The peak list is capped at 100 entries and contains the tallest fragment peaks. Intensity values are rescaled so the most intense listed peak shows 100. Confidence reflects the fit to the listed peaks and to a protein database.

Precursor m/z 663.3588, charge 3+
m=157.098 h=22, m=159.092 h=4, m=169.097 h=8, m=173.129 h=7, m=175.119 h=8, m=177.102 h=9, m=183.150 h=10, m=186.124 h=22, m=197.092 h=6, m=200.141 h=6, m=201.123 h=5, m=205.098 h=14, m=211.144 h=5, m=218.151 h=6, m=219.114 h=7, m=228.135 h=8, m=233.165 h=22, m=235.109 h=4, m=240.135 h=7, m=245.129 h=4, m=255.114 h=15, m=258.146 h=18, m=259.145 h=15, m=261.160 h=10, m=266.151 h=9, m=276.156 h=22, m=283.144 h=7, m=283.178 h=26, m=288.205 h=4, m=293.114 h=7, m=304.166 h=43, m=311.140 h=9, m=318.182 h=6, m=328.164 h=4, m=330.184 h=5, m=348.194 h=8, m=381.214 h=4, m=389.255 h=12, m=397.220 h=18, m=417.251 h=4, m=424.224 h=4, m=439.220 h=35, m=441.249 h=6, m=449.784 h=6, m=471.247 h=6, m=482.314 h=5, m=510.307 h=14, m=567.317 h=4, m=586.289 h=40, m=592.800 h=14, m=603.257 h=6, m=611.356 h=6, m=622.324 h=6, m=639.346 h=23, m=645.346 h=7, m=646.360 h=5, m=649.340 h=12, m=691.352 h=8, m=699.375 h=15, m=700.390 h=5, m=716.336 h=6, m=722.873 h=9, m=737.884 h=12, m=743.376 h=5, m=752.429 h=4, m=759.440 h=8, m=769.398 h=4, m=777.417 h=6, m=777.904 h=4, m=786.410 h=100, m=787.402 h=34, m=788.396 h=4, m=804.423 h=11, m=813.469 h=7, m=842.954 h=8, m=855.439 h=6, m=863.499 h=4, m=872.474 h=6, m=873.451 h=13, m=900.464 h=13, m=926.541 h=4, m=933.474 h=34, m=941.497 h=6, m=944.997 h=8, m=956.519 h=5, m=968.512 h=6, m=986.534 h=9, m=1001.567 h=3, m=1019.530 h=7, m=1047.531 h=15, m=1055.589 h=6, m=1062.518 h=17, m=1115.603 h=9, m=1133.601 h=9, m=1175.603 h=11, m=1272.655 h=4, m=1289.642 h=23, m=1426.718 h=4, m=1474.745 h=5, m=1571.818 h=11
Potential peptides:
- VGFLPK[+57.0215]NLEFSIFYEK, 90%
Formula: C97H142N20O25 | Monoisotopic mass: 1987.0455 Da | Precursor error: +4.6 ppm | Share of listed intensity explained: 62% | Cleavages seen: 14 of 15 | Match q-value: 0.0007 | Observed mass: 1987.055 Da | Order taken from the database: E15-K16
Fragment annotation:
276.16 y2
439.22 y3
586.29 y4
699.38 y5
786.41 y6
933.47 y7
1062.52 y8
1175.60 y9
1289.64 y10
737.88 y11²⁺
1571.82 y12
842.95 y13²⁺
945.00 y15²⁺
157.10 b2
304.17 b3
417.25 b4
813.47 b7
926.54 b8
1055.59 b9
645.35 b11²⁺
258.15 y2-H2O
777.90 y12-NH3²⁺
1272.66 b11-NH3
389.26 a4
173.13 SI-CO internal
177.10 GF-CO internal
183.15 LP-CO internal
200.14 NL-CO internal
201.12 SI internal
205.10 GF internal
211.14 LP internal
228.14 NL internal
233.17 FL-CO internal
235.11 FS internal
261.16 FL internal
283.14 FY-CO internal
283.18 PK[+57.0215] internal
293.11 YE internal
311.14 FY internal
318.18 GFL internal
330.18 FSI-H2O internal
348.19 FSI internal
397.22 PK[+57.0215]N internal
424.22 IFY internal
510.31 LPK[+57.0215]N internal
639.35 PK[+57.0215]NLE internal

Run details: The biological source of the sample is Bombyx mori. Experimental condition: material: whole animal; time: pupa, day 3 post-pupation; stage: pupa. Proteins were digested with trypsin. Fragment spectra were generated by HCD and measured on Orbitrap Exploris 480.